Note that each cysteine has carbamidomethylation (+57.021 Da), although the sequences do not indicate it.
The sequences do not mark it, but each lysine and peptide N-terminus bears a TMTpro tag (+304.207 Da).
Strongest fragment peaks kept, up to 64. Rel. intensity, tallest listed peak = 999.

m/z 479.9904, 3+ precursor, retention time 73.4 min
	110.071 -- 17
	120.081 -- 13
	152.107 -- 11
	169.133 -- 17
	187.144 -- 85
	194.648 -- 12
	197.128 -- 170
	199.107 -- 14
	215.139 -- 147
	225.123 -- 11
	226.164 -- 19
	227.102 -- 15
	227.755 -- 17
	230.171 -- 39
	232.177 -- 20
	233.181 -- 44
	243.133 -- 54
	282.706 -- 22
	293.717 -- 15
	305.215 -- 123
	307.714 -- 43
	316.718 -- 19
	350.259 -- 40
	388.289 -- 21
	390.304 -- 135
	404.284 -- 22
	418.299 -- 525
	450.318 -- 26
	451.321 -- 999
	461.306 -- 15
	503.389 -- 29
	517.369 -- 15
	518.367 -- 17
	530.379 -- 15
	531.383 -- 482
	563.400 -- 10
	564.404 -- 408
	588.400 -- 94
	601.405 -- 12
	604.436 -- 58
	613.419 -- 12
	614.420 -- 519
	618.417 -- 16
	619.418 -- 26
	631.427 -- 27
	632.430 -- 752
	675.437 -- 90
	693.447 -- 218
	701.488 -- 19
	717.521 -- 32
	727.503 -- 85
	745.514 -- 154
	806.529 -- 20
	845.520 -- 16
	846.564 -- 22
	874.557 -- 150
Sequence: ILTIEIK
Confidence in the match: 98%
Modified residues: only the fixed ones | Chemical formula: C55[13C]14H122N10[15N]4O17 | Monoisotopic mass: 1436.9463 Da | Protein: DnaJ homolog subfamily B member 4 (DNAJB4, Q9UDY4) | Location: 199-205
Peak labels:
187.144: internal LT-CO
197.128: internal LT-H2O
215.139: internal LT
225.123: internal IE-H2O
226.164: y_1 2+
243.133: internal IE
282.706: y_2 2+
305.215: whole tag
390.304: a_1
418.299: b_1
451.321: y_1
503.389: a_2
531.383: b_2
564.404: y_2
604.436: a_3
614.420: b_3-H2O
632.430: b_3
675.437: y_3-H2O
693.447: y_3
717.521: a_4
727.503: b_4-H2O
745.514: b_4
806.529: y_4
846.564: a_5
874.557: b_5

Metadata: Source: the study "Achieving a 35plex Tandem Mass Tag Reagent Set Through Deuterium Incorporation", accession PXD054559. Organism(s): Homo sapiens. Experimental condition: material: cells. Digestion: trypsin. The fragmentation method was HCD.